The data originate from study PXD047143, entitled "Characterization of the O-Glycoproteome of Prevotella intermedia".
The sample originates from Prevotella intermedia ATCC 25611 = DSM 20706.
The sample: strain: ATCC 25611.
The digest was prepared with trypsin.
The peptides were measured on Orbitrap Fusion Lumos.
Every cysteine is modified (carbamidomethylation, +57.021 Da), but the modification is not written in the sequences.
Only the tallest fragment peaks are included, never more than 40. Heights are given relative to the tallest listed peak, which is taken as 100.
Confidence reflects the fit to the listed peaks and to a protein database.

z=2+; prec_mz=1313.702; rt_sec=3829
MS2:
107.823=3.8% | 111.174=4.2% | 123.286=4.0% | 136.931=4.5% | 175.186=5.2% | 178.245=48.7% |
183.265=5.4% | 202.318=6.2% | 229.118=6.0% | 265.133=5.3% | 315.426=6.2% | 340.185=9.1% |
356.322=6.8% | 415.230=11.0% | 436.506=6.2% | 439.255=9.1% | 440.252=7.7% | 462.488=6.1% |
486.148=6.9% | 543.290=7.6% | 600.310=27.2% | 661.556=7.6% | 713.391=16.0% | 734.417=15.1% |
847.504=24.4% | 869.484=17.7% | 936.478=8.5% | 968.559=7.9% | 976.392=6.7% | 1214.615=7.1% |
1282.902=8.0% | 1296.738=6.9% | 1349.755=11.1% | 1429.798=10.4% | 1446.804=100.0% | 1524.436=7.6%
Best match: VLFSDLNFMLPPNGIVGVIGPNGAGK
Match confidence: fairly high, 90%
Chemical formula: C121H192N30O33S; Theoretical neutral mass: 2625.3989 Da; Matched intensity: 47%; Bond coverage: 8 of 25; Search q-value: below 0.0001; Protein: Energy-dependent translational throttle protein EttA (ettA, A0A246EX97); Precursor neutral mass: 2625.389 Da
Marked peaks:
  229.118 internal-DL
  543.290 y6
  600.310 y7
  713.391 y8
  869.484 y10
  936.478 b8
  968.559 y11
  1349.755 y15
  1429.798 y16-NH3
  1446.804 y16